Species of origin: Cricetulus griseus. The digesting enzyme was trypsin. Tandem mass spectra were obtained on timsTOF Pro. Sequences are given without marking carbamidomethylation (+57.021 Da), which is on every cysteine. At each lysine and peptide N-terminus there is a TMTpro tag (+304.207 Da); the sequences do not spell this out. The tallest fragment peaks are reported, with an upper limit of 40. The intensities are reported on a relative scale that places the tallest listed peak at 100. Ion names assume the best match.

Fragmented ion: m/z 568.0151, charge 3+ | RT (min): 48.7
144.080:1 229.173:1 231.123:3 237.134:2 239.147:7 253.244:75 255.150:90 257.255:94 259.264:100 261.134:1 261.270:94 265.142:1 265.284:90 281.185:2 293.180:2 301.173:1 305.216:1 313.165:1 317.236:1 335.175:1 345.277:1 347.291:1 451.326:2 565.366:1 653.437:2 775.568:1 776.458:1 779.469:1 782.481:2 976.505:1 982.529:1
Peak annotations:
- y1 +K, 451.326
- y2 +N, 565.366
- intact tag, 305.216
Peptide candidates:
1) KAEAENK (prob. 0.90)
Elemental formula: C56[13C]21H131N13[15N]6O22 | Calculated monoisotopic mass: 1701.0243 Da | Mass error: -0.5 ppm